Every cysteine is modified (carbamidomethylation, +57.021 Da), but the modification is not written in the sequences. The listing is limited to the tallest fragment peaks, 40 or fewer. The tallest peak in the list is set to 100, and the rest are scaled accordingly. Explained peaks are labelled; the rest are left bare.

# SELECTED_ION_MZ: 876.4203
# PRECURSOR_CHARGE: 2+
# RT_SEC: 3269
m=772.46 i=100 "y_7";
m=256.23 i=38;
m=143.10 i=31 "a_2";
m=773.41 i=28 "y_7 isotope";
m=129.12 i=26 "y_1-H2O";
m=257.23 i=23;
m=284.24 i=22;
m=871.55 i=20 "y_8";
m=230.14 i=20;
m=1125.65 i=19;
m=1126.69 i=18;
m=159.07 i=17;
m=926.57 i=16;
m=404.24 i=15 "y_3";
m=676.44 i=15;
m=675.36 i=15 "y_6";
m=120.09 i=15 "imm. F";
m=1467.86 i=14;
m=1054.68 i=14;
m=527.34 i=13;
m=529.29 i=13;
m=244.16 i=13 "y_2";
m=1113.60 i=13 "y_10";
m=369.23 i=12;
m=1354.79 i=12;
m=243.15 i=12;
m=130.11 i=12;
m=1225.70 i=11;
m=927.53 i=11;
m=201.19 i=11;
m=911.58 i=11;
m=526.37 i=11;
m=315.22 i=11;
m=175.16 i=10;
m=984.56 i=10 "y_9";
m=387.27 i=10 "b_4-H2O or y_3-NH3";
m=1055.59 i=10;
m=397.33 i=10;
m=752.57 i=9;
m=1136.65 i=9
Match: LGM(ox)SSFELVPGVDCPK (0.90)
Modified residues: oxidation on M3
Molecular formula: C76H122N18O25S2
Error: -0.5 ppm
Intensity explained: 42%
Bonds covered: 7 of 15
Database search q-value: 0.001
From protein: Amine oxidase (A0A913XCM1)
Location: 427-442
Taxon: Exaiptasia diaphana
Precursor neutral mass: 1750.826 Da
Order not fixed by the main ion series: L1-F6, G11-D13, P15-K16

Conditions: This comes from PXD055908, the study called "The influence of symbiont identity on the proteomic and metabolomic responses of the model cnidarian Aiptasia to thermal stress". The sample was sourced from Exaiptasia diaphana. Conditions of this sample: material: host tissue fraction (symbionts removed). enzyme=trypsin. MS2 spectra: HCD, acquired on Orbitrap Fusion Lumos. MS2 resolution: low (0.5 m/z tolerance).